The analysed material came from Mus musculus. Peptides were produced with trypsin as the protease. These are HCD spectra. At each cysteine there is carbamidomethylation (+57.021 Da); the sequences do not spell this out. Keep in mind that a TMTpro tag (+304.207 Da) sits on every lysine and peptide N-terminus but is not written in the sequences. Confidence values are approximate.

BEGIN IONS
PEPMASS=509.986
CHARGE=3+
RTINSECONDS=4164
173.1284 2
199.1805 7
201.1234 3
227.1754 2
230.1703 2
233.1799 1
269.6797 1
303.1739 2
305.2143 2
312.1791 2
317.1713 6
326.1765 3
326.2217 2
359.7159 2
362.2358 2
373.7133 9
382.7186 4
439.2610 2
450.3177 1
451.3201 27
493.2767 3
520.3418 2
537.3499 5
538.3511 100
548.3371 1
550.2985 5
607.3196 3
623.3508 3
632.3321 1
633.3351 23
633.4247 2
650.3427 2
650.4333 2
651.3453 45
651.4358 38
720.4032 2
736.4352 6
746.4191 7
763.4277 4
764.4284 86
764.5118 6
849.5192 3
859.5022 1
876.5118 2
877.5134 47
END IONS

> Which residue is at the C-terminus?
K, that is, lysine.

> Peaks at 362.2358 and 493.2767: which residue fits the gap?
The spacing comes out at 131.0409. That corresponds to methionine (M), residue mass 131.0405.

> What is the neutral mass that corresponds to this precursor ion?
First m/z − 1.00728, then × 3: 1526.936 Da.

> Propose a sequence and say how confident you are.
1) GMGTLLISK - almost certain

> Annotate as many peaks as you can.
y2 538.35; b5 764.43; b6 877.51; b4 651.35; y3 651.44; y1 451.32; b4-H2O 633.34; int(LL-CO) 199.18; b5-H2O 746.42; a5 736.44; b3 550.30; b2 493.28; int(IS) 201.12; a4 623.35; a6 849.52; int(LL) 227.18; intact tag 305.21; y3-H2O 633.42; int(IS-CO) 173.13; y3^2 326.22; y2-H2O 520.34; b1 362.24; y2^2 269.68; b6-H2O 859.50

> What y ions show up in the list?
y1, y2 and y3.

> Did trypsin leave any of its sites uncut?
It has none.

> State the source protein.
Tubulin beta-3 chain (Tubb3, Q9ERD7), residues 146 to 154; the same sequence is also encoded elsewhere (other genes: 6).